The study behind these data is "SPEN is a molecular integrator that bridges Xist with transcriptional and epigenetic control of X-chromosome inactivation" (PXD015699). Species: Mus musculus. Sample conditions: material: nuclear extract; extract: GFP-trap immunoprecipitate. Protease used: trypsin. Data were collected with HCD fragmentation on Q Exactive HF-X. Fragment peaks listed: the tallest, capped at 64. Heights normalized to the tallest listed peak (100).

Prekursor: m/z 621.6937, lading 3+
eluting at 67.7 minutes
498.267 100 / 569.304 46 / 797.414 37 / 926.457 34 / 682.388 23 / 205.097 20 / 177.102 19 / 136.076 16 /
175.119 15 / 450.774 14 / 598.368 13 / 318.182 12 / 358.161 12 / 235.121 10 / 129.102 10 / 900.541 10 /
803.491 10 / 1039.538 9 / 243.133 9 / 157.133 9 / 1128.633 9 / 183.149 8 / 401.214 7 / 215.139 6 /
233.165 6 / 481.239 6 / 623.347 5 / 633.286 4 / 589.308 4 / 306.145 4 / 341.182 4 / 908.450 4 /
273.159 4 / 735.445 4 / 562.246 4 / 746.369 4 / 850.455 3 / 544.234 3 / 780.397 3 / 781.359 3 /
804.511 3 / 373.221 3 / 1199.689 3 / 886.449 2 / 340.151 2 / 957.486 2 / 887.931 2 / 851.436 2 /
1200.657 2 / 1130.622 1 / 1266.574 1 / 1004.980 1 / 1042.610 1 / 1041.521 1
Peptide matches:
- LPPGSVIAPMPPIIHAPR - highly likely
Modifications: none; Molecular formula: C87H143N23O20S; Calculated mass: 1862.0600 Da; Precursor error: -0.4 ppm; Explained intensity: 13%; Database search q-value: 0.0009; Protein match: Splicing factor 3A subunit 1 (Sf3a1, Q8K4Z5)
Peak identities:
- y1, 175.12
- a2, 183.15
- y8^2+, 450.77
- b8, 735.45
- y7, 803.49
- y8, 900.54
- y10, 1128.63
Apparently also in the isolation window: GFLEDLAPPER [z=2] - b2 205.10, b3 318.18, y3 401.21, y4 498.27, y5 569.30, y6 682.39, b7 746.37, y7 797.41, y8 926.46, y9 1039.54